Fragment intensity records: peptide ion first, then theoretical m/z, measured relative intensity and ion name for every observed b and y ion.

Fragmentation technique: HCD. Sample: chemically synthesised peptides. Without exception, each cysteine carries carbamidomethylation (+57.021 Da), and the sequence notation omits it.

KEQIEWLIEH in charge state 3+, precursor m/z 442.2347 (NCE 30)
156.077   100.0% "y1"
256.147   2.3% "y4(2+)"
258.145   5.0% "b2"
285.119   17.1% "y2"
349.187   2.7% "y5(2+)"
386.203   11.4% "b3"
398.203   28.2% "y3"
407.708   1.3% "b6(2+)"
499.287   20.4% "b4"
511.287   23.3% "y4"
628.330   16.9% "b5"
697.367   24.4% "y5"
814.409   9.0% "b6"
826.409   1.7% "y6"
927.493   1.1% "b7"

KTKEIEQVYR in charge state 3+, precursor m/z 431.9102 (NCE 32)
175.119   52.6% "y1"
219.129   1.7% "y3(2+)"
230.150   32.9% "b2"
244.147   1.5% "b4(2+)"
300.689   1.7% "b5(2+)"
338.182   90.0% "y2"
358.245   3.7% "b3"
365.211   5.5% "b6(2+)"
437.251   94.4% "y3"
487.287   7.8% "b4"
532.790   9.6% "y8(2+)"
565.309   100.0% "y4"
583.314   15.2% "y9(2+)"
600.372   4.8% "b5"
694.352   56.8% "y5"
729.414   6.3% "b6"
807.436   27.3% "y6"
857.473   4.4% "b7"
936.479   42.6% "y7"

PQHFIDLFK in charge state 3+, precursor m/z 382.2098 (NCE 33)
147.113   55.9% "y1"
182.092   11.6% "b3(2+)"
226.119   17.0% "b2"
255.627   8.7% "b4(2+)"
294.181   71.2% "y2"
312.169   1.9% "b5(2+)"
363.178   100.0% "b3"
369.682   56.2% "b6(2+)"
407.265   25.5% "y3"
460.255   4.9% "y7(2+)"
510.246   35.4% "b4"
522.292   46.6% "y4"
635.376   18.5% "y5"
738.357   35.4% "b6"
782.445   8.7% "y6"
851.441   4.8% "b7"

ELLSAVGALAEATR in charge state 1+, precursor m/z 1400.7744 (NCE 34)
175.119   87.3% "y1"
243.134   16.5% "b2"
276.167   17.3% "y2"
347.204   100.0% "y3"
356.218   10.4% "b3"
443.250   10.5% "b4"
476.246   17.7% "y4"
514.287   16.3% "b5"
547.283   22.5% "y5"
613.356   15.6% "b6"
660.367   11.4% "y6"
670.377   21.9% "b7"
731.405   12.9% "y7"
741.414   40.5% "b8"
788.426   21.4% "y8"
854.498   14.2% "b9"
887.495   11.2% "y9"
925.535   12.4% "b10"
958.532   14.1% "y10"
1045.564   9.6% "y11"
1158.648   5.6% "y12"
1271.732   42.3% "y13"

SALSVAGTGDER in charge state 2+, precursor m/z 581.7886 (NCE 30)
159.076   16.6% "b2"
175.119   4.5% "y1"
272.160   15.8% "b3"
304.162   27.3% "y2"
359.193   10.0% "b4"
402.696   0.9% "y8(2+)"
419.188   1.1% "y3"
446.212   0.3% "y9(2+)"
458.261   3.1% "b5"
476.210   7.5% "y4"
502.754   0.7% "y10(2+)"
529.298   1.5% "b6"
538.273   1.7% "y11(2+)"
577.258   7.7% "y5"
586.320   0.3% "b7"
634.279   63.1% "y6"
705.316   100.0% "y7"
804.385   31.1% "y8"
891.417   52.7% "y9"
1004.501   7.0% "y10"